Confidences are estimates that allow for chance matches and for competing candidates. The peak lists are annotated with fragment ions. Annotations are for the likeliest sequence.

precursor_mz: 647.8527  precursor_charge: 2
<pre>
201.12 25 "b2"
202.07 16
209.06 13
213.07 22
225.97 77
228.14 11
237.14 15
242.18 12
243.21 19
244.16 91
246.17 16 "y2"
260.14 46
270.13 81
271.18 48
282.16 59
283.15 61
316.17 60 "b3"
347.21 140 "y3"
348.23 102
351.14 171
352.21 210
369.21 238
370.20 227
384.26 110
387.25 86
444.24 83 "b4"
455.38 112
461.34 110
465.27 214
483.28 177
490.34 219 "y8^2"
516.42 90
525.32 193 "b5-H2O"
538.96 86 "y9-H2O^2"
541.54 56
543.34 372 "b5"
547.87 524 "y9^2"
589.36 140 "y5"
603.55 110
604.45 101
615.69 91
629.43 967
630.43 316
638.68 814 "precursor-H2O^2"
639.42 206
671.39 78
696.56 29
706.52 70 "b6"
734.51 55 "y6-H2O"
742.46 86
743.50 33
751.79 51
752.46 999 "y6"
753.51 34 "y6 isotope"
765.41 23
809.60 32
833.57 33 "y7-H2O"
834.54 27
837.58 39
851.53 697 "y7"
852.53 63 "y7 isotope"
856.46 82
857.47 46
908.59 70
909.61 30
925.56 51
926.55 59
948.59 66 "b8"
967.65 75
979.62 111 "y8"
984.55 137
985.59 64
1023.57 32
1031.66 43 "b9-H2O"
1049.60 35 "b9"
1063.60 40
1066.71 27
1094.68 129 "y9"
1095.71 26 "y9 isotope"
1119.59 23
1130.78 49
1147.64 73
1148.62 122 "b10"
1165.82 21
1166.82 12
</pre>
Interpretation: SLDKVYNQTVK [high]
Mods: none
Elemental formula: C57H95N15O19
Mass error: -1.6 ppm
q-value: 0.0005
Organism: Staphylococcus aureus
Measured neutral mass: 1293.691 Da
Stretches of unproven order: S1-L2, N7-Q8

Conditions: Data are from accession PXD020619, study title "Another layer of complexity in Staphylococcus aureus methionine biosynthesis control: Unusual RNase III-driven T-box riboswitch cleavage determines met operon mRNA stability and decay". Material from Staphylococcus aureus subsp. aureus str. Newman was analysed. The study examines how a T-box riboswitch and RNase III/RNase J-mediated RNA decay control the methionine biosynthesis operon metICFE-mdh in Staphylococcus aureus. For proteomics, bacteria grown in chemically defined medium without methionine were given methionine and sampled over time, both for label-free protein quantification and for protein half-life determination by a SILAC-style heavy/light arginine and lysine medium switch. Sample details: strain: Newman; material: cells; medium: chemically defined medium without methionine; treatment: methionine addition after methionine deprivation; dose: 10 mM methionine. Digest: trypsin. Fragment masses are of low resolution, good to about 0.5 m/z.